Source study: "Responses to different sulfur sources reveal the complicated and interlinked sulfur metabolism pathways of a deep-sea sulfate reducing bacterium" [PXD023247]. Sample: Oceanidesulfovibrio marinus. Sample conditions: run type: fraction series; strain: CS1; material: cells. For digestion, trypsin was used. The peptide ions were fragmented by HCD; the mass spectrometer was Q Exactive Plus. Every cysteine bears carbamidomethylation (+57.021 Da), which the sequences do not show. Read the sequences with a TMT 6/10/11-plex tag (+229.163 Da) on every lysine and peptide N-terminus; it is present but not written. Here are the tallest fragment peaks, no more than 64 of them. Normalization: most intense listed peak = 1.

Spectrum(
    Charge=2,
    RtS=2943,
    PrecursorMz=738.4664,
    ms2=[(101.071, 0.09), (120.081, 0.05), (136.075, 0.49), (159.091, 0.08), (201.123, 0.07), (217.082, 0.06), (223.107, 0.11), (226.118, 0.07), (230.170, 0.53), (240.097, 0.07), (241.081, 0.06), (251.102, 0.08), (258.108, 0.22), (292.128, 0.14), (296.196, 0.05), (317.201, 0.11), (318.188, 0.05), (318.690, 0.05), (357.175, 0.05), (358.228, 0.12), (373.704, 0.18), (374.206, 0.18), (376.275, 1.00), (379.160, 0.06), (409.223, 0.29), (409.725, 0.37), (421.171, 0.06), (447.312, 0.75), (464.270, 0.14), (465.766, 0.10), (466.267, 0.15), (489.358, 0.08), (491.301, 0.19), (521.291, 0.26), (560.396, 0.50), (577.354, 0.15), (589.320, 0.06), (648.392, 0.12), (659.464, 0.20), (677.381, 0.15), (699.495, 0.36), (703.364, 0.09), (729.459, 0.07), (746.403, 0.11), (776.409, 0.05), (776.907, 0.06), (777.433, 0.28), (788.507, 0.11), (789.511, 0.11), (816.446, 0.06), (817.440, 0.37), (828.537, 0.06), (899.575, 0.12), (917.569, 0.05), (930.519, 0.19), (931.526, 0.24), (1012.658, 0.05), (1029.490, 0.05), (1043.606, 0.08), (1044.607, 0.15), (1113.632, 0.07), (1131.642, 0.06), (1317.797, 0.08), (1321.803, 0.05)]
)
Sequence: SFIAEPLLK - 99%
Molecular formula: C65[13C]8H120N12[15N]2O17 | Calculated mass: 1474.9165 Da | Mass error: +1.2 ppm | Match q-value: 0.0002 | Neutral mass: 1474.918 Da
Fragment annotation: 120.081 immonium F, 230.170 whole tag, 317.201 b1, 376.275 y1, 464.270 b2, 489.358 y2, 577.354 b3, 648.392 b4, 699.495 y4, 729.459 precursor-H2O++, 777.433 b5, 828.537 y5, 899.575 y6, 1012.658 y7
Likely co-fragmented peptide: QYPQAILSYQEVIAK, 3+, precursor 737.10. Ions: 447.312 y2, 521.291 b2, 560.396 y3, 659.464 y4, 746.403 b4, 788.507 y5, 817.440 b5, 930.519 b6, 1043.606 b7